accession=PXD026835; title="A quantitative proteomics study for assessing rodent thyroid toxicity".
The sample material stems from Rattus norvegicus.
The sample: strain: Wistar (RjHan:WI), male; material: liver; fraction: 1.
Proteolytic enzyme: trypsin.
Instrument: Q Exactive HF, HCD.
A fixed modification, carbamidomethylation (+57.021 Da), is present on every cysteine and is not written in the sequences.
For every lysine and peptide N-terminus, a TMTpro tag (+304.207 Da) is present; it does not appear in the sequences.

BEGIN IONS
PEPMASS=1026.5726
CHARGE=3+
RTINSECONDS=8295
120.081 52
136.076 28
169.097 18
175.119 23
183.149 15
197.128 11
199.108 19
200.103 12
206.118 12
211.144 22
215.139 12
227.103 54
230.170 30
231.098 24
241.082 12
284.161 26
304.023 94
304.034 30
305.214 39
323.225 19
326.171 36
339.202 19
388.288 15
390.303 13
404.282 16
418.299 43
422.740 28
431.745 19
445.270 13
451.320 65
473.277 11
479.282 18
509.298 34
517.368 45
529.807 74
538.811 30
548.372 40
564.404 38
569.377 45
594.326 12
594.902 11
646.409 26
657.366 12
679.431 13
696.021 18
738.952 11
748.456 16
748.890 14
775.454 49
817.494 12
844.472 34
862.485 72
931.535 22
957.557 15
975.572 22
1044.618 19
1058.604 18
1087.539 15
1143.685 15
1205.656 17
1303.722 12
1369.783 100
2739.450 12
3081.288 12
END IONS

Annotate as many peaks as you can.
imm(F) 120.08
y1 175.12
cleaved tag 305.21
int PEV 326.17
a1 390.30
b1 418.30
b2 517.37
y5 569.38
b3 646.41
b4 775.45
y7 817.49
b5-H2O 844.47
b5 862.49
y8 931.54
b6-H2O 957.56
b6 975.57
y9 1044.62
b7-H2O 1058.60
y10 1143.69
b8 1205.66
y12 1369.78

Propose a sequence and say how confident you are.
LVEESLTEVSGFIPEVLNTFPALLR
Confidence in the match: secure
Other possibilities: none found

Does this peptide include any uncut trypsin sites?
There are none.

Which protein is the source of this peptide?
Cytochrome P450 2D1 (Cyp2d1, P10633), residues 211 to 235.

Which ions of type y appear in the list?
y1, y5, y7, y8, y9, y10 and y12.